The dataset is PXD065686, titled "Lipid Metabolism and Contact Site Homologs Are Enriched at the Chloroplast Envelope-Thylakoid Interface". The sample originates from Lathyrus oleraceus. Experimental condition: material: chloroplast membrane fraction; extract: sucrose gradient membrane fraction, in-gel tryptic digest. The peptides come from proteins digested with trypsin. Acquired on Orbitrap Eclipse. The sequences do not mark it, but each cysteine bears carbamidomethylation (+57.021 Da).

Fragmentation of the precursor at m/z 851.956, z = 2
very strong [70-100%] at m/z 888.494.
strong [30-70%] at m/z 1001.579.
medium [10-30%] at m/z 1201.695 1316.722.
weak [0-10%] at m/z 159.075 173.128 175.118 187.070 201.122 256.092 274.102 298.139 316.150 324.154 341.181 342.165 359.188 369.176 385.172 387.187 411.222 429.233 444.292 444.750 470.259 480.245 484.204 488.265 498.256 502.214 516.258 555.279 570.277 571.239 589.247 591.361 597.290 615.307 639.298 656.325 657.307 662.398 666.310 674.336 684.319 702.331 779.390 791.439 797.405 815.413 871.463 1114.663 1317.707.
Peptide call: GESLDSLLPEAFAVVR
Certainty: 99%
Runners-up: nothing close
Modifications: none | Intensity explained: 89% | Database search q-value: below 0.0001 | Order taken from the database: G1-E2, A13-V15
Ion assignments: 888.494 y(8); 1001.579 y(9); 1201.695 y(11); 1316.722 y(12); 1114.663 y(10); 662.398 y(6); 274.102 b(3); 316.150 int SLD; 684.319 b(7)-H2O; 256.092 b(3)-H2O; 298.139 int PEA; 702.331 b(7); 173.128 int SL-CO; 797.405 b(8)-H2O; 187.070 b(2); 502.214 b(5); 175.118 y(1); 369.176 b(4)-H2O; 484.204 b(5)-H2O; 591.361 y(5); 201.122 int SL; 387.187 b(4); 791.439 y(7); 815.413 b(8); 571.239 b(6)-H2O; 589.247 b(6); 444.292 y(4); 159.075 a(2); 871.463 y(8)-NH3; 674.336 a(7); 429.233 int LDSL; 444.750 y(8)++; 411.222 int LPEA